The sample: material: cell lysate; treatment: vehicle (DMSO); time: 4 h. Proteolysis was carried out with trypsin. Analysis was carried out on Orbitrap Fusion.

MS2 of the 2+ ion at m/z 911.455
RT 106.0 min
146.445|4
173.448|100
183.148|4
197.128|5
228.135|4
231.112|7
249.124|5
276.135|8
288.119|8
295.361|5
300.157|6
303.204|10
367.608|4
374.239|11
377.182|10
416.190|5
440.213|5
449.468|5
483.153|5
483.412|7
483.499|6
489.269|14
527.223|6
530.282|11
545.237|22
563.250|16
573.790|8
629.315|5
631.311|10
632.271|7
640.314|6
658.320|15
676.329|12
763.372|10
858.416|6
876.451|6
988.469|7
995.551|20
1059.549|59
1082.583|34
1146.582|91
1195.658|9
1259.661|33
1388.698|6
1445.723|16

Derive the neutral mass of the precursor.
1820.895 Da, i.e. (m/z − 1.00728) × 2.

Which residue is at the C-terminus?
Lysine, i.e. K.

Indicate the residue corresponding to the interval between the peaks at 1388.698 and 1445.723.
The residue mass of glycine (G) is 57.021, which matches the gap of 57.025.

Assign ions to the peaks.
mz,ion
228.135,int(AGV)
231.112,int(FT-18)
249.124,int(FT)
276.135,b3
288.119,int(TGE)
300.157,int(GEI)
303.204,y3
374.239,y4
377.182,b4
416.190,b5-18
489.269,y5
530.282,y10^2
545.237,b6-18
563.250,b6
573.790,y11^2
658.320,b7-18
676.329,b7
763.372,b8
995.551,y10-64
1059.549,y10
1082.583,y11-64
1146.582,y11
1259.661,y12
1388.698,y13
1445.723,y14

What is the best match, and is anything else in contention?
GAFTGEISPNM[+15.9949]LVDAGVK [0.99]

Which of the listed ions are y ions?
y3, y4, y5, y10, y11, y12, y13 and y14.

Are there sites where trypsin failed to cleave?
None.

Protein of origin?
Triosephosphate isomerase (tpiA, C0CYP1, [Clostridium] asparagiforme), residues 72 to 89.